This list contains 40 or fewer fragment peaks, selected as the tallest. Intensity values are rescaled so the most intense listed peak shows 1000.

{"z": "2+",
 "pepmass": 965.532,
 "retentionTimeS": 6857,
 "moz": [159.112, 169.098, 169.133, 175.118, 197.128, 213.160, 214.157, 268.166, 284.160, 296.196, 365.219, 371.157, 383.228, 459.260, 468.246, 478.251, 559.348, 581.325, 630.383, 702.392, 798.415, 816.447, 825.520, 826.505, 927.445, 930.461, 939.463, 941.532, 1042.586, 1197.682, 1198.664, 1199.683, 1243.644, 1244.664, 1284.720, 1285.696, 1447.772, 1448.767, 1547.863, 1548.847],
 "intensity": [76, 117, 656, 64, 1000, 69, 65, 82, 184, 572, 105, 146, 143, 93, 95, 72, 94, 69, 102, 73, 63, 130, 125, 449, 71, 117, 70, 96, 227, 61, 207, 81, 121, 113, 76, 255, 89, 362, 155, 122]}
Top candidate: SVPVVYSGVTDPVAAQ(deam)LVK (0.95)
Mods: deamidation on Q16; Calculated mass: 1929.0459 Da; Bond coverage: 10 of 18; From protein: ABC transporter, periplasmic substrate-binding protein (Rmet_1211, Q1LP29); Stretches of unproven order: S1-P3, G8-V9, P12-V13, A15-K19
Ions assigned: 159.112 (a2); 169.098 (b2-H2O); 268.166 (int PVA); 284.160 (b3); 296.196 (int VPV); 365.219 (b4-H2O); 383.228 (b4); 459.260 (int PVVY); 468.246 (int PVAAQ(deam)); 559.348 (y5); 630.383 (y6); 826.505 (y8); 941.532 (y9); 1042.586 (y10); 1198.664 (y12); 1285.696 (y13); 1448.767 (y14)

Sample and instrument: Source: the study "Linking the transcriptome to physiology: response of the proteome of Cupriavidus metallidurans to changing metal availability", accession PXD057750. The specimen is from Cupriavidus metallidurans CH34. Conditions of this sample: medium: Tris-buffered mineral salt medium with sodium gluconate. Digest: trypsin. Instrument: Orbitrap Exploris 480; fragmentation: HCD.